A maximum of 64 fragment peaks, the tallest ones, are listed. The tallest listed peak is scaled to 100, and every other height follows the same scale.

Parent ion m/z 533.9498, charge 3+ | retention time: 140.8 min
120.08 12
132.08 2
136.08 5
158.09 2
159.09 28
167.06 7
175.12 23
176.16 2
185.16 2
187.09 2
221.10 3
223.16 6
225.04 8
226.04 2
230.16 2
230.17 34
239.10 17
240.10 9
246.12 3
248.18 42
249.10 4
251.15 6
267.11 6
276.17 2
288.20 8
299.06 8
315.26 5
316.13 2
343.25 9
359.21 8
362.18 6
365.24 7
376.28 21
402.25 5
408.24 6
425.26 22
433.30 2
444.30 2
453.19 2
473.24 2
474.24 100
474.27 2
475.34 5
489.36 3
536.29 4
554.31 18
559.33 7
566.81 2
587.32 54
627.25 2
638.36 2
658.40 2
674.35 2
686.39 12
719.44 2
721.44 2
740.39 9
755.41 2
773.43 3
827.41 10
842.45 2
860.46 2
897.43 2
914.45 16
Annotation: 158.09 is y1-NH3+, 159.09 is imm. W, 175.12 is y1+, 223.16 is internal-HI-CO, 230.17 is cleaved tag, 249.10 is internal-EH-H2O, 251.15 is internal-HI, 267.11 is internal-EH, 288.20 is y2+, 316.13 is internal-WE, 359.21 is b1+, 362.18 is y5-NH3++, 408.24 is y3-NH3+, 425.26 is y3+, 453.19 is internal-WEH, 474.24 is b2+, 536.29 is y4-H2O+, 554.31 is y4+, 559.33 is a3+, 587.32 is b3+, 658.40 is a4+, 686.39 is b4+, 740.39 is y5+, 755.41 is b5-H2O+, 773.43 is b5+, 827.41 is y6+, 842.45 is b6-H2O+, 860.46 is b6+, 914.45 is y7+
Best match: [+229.1629]-EDLVSSWEHIR, 0.99
Modifications: a TMT 6/10/11-plex tag on the N-terminus
Elemental formula: C68[13C]4H111N18[15N]O22
Calculated mass: 1598.8256 Da
Share of listed intensity explained: 67%
Protein match: Spectrin alpha chain, erythrocytic 1 (SPTA1, P02549)
Location: 346-356
Taxon: Homo sapiens
Measured neutral mass: 1598.828 Da
Residues whose order the peaks leave open: none

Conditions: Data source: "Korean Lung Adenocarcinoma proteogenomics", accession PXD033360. The analysed material came from Homo sapiens. The sample: material: lung tissue; clinical group: never-smoker lung adenocarcinoma without EGFR or ALK alteration; extract: tryptic peptides, high-pH reversed-phase fraction, global proteome; fraction: 6. Enzyme used for proteolysis: trypsin. Instrument used: Q Exactive. Fragmentation used: HCD.